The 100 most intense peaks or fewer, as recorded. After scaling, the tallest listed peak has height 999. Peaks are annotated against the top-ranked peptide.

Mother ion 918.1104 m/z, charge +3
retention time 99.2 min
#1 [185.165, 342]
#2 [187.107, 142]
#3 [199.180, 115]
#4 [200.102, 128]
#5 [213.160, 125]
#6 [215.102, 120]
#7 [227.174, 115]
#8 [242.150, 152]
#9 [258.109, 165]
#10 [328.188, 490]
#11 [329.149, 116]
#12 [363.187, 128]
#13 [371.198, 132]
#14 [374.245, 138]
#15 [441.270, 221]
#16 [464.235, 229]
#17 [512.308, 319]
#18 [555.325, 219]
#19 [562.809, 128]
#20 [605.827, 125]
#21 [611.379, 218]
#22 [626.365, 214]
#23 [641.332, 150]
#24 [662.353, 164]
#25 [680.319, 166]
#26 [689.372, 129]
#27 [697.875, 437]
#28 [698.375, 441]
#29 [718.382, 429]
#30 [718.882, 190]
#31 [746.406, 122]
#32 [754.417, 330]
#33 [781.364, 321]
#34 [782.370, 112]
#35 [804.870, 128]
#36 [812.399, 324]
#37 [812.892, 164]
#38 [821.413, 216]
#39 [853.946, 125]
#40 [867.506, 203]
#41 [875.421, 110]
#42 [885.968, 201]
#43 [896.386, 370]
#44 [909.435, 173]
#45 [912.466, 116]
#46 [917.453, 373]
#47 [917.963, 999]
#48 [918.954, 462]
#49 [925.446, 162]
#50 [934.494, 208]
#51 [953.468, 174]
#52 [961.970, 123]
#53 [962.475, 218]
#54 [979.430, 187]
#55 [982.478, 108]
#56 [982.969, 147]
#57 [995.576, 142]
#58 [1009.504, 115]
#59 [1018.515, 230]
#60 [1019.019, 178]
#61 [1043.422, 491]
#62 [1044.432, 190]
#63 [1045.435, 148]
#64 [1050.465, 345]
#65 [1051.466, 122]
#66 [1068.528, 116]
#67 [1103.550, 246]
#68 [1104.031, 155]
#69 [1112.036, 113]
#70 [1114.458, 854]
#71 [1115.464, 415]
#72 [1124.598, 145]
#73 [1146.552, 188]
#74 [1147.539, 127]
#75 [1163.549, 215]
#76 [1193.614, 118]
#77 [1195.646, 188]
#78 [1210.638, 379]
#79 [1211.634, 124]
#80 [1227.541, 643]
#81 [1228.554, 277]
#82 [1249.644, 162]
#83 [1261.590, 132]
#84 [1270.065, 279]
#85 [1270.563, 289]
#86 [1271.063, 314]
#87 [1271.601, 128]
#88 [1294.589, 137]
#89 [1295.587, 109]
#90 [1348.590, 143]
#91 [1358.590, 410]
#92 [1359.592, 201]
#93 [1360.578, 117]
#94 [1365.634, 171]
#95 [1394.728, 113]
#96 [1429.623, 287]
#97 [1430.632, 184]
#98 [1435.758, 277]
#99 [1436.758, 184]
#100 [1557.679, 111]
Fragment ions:
329.15: int(QEA)
363.19: y3
371.20: int(IQE)
464.24: y4
555.33: b5
562.81: b10 2+
626.37: b6
662.35: b12 2+
680.32: y6
697.88: b13 2+
698.38: b13 2+ iso1
754.42: b7
781.36: y7
782.37: y7 iso1
867.51: b8
875.42: y24 3+
896.39: y8
979.43: y9-CH4SO
995.58: b9
1043.42: y9
1044.43: y9 iso1
1045.44: y9 iso2
1050.47: y10-CH4SO
1051.47: y10-CH4SO iso1
1114.46: y10
1115.46: y10 iso1
1124.60: b10
1163.55: y11-CH4SO
1195.65: b11
1227.54: y11
1228.55: y11 iso1
1294.59: b24-H2O 2+
1358.59: y12
1359.59: y12 iso1
1360.58: y12 iso2
1365.63: y13-CH4SO
1394.73: b13
1429.62: y13
1430.63: y13 iso1
1557.68: y14
Suggested sequence: KNQLAAQIQEAQAMLAM[Oxidation]DTSETSEK [99%]
Theoretical neutral mass: 2751.3055 Da
Error: +1.4 ppm
Explained intensity: 44%
Bonds covered: 18 of 24
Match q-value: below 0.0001
Source protein: Laminin subunit alpha-5 (Lama5, Q61001)
Protein's organism: Mus musculus

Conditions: Species of origin: Mus musculus. Sample details: material: placental extracellular vesicles; time: embryonic day 10.5; extract: size exclusion chromatography EVs, gel band. Proteolytic enzyme: trypsin. Instrument | Orbitrap Fusion.